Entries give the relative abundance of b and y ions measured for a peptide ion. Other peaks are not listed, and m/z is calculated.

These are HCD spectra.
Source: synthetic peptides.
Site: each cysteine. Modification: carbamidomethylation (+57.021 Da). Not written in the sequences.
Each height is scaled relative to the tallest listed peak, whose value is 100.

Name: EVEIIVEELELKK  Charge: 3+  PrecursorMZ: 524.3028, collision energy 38
147.113 19 y1
229.118 50 b2
275.208 40 y2
315.713 4 y5^2
358.161 38 b3
380.234 1 y6^2
388.292 39 y3
444.755 8 y7^2
471.245 26 b4
494.290 29 y8^2
517.334 28 y4
550.832 15 y9^2
584.329 11 b5
607.374 3 y10^2
630.419 32 y5
759.461 48 y6
888.504 100 y7
987.572 70 y8
1100.656 19 y9

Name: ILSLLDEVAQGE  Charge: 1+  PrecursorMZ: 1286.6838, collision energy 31
148.060 6 y1
227.175 29 b2
314.207 90 b3
333.140 20 y3
404.178 13 y4
427.292 100 b4
503.246 9 y5
540.376 30 b5
655.403 47 b6
784.445 62 b7
883.513 34 b8
954.551 12 b9
1139.631 9 b11

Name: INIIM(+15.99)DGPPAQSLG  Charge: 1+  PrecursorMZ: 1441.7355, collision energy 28
228.134 2 b2
341.218 8 b3
454.302 3 b4
669.357 100 y7
716.365 7 b6
726.378 29 y8
773.386 8 b7
841.405 9 y9
870.439 8 b8
988.440 17 y10
1038.529 17 b10
1101.525 6 y11
1166.587 21 b11
1253.620 10 b12
1366.703 8 b13

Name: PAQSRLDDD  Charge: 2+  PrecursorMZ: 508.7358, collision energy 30
134.045 5 y1
169.097 42 b2
249.072 7 y2
297.156 14 b3
327.190 3 b6^2
384.704 16 b7^2
424.691 3 y7^2
442.217 28 b8^2
460.209 2 y8^2
540.289 4 b5
633.284 5 y5
653.373 4 b6
720.316 37 y6
768.400 7 b7
848.374 77 y7
883.427 5 b8
919.412 100 y8

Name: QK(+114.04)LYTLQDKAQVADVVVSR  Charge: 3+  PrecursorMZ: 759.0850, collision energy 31
175.119 16 y1
262.151 8 y2
361.219 13 y3
371.204 12 b2
460.288 19 y4
484.288 13 b3
559.356 45 y5
586.343 23 y11^2
643.857 34 y12^2
647.351 4 b4
652.354 9 b10^2
674.383 42 y6
707.886 33 y13^2
716.383 5 b11^2
745.420 99 y7
748.399 10 b5
764.428 37 y14^2
814.952 59 y15^2
844.489 76 y8
861.483 4 b6
896.484 100 y16^2
953.026 63 y17^2
972.547 63 y9
1043.584 69 y10
1074.095 4 y18^2
1104.568 7 b8
1171.679 10 y11
1286.706 13 y12

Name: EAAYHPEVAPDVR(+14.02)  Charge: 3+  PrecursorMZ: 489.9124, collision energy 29
189.135 6 y1
201.087 2 b2
250.645 58 y4^2
286.164 6 y5^2
288.203 100 y2
403.230 19 y3
448.745 5 y8^2
500.283 83 y4
517.275 6 y9^2
571.320 17 y5
598.807 3 y10^2
634.325 13 y11^2
669.844 6 y12^2
670.388 8 y6
799.431 2 y7
896.484 31 y8

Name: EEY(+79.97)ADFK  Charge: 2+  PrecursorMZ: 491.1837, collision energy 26
147.113 30 y1
259.092 3 b2
294.181 100 y2
409.208 26 y3
426.662 3 y6^2
480.245 23 y4
502.122 1 b3
688.186 2 b5
723.275 52 y5
852.318 4 y6

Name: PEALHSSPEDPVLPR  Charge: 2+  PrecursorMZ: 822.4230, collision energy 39
175.119 3 y1
227.103 22 b2
272.172 10 y2
298.140 34 b3
385.256 3 y3
411.224 4 b4
548.283 5 b5
581.377 100 y5
617.315 4 y11^2
696.404 3 y6
722.347 2 b7
922.499 10 y8
1009.531 8 y9
1063.469 2 b10
1096.563 15 y10
1233.622 6 y11

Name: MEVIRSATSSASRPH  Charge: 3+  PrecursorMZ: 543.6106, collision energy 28
156.077 18 y1
253.130 5 y2
261.090 41 b2
284.154 3 y5^2
327.670 8 y6^2
360.159 7 b3
371.186 11 y7^2
394.210 4 b7^2
421.709 5 y8^2
444.734 4 b8^2
496.263 18 y4
567.300 18 y5
578.794 10 y11^2
635.337 29 y12^2
654.332 15 y6
684.871 100 y13^2
688.851 5 b13^2
737.378 4 b14^2
741.364 15 y7
749.392 63 y14^2
787.413 4 b7
842.411 4 y8
888.461 5 b8
975.493 3 b9

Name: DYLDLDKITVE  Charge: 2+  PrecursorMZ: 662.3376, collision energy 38
148.060 61 y1
247.129 32 y2
279.098 100 b2
348.177 3 y3
392.182 23 b3
461.261 2 y4
507.209 29 b4
589.356 7 y5
620.293 9 b5
704.383 7 y6
735.320 5 b6
817.467 4 y7
863.415 3 b7
932.494 5 y8
976.499 9 b8
1045.578 1 y9
1077.546 3 b9

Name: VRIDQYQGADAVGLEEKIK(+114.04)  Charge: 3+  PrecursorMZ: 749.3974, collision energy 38
256.177 10 b2
261.156 7 y1
306.677 5 b5^2
388.208 5 b6^2
452.238 9 b7^2
480.749 21 b8^2
484.288 51 b4
502.335 31 y3
516.267 5 b9^2
573.781 3 b10^2
612.346 88 b5
631.377 32 y4
760.420 41 y5
775.410 54 b6
873.504 24 y6
903.468 40 b7
930.525 100 y7
960.490 30 b8
1029.594 21 y8
1031.527 10 b9
1100.631 11 y9
1146.554 92 b10
1215.658 9 y10
1217.591 37 b11
1316.659 4 b12
1343.717 4 y12
1373.681 7 b13